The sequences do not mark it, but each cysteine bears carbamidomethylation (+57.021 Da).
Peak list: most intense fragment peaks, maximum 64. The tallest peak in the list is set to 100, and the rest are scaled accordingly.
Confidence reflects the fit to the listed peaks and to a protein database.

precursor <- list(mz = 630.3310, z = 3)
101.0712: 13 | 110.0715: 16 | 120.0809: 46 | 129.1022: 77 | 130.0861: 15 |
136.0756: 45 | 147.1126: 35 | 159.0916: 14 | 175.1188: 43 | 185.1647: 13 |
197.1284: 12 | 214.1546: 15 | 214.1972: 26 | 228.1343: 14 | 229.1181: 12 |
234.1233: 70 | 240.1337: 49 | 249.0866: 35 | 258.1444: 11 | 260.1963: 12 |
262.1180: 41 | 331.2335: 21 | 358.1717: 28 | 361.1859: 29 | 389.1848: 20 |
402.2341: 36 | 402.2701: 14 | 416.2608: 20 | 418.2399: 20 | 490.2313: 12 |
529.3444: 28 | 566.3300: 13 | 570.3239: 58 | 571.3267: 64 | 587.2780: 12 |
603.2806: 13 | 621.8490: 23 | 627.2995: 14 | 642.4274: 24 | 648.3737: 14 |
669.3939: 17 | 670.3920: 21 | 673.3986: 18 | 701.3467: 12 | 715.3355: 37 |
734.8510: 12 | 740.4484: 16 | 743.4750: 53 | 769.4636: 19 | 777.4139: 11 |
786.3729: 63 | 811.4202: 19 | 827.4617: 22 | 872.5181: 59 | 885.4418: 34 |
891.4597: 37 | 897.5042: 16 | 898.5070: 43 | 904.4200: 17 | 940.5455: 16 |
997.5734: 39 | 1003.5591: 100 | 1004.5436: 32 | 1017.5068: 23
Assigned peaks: 147.1126 [y1 +K], 260.1963 [y2 +I], 331.2335 [y3 +A], 402.2701 [y4 +A], 648.3737 [y6 +M(ox)V], 777.4139 [y7 +E], 891.4597 [y8 +N], 1004.5436 [y9 +L], 358.1717 [b3 +NKD], 587.2780 [b6 +TGA], 715.3355 [b8 +AG], 786.3729 [b9 +A], 885.4418 [b10 +V], 129.1022 [y1-18], 130.0861 [y1-17], 827.4617 [y8-64], 940.5455 [y9-64], 228.1343 [internal-GAV], 389.1848 [internal-M(ox)VAA]
Top hit: NKDTGAAGAVLNEM(ox)VAAIK (prob. 0.99)
Formula: C79H137N23O28S
Calculated mass: 1887.9724 Da
Mass error: -0.7 ppm
Explained intensity: 28%
Backbone bonds with an ion: 12 of 18
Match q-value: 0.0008
Neutral mass: 1887.971 Da

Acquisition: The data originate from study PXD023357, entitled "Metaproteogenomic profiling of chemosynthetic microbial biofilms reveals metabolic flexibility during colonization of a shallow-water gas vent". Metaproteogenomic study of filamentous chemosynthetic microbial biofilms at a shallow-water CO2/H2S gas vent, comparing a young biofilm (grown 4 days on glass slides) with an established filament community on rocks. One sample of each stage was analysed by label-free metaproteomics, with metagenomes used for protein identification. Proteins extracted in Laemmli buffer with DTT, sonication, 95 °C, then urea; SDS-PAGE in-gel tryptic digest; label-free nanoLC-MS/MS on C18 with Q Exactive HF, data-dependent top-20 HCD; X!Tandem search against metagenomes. Sample details: organism: microbial mat metagenome (Epsilon- and Gammaproteobacteria); material: filamentous microbial biofilm; setting: shallow-water marine gas vent, about 3 m depth; extract: total protein, Laemmli buffer and urea, in-gel trypsin digest; method: label-free nanoLC-MS/MS, C18, Q Exactive HF, data-dependent acquisition. The proteins underwent trypsin digestion.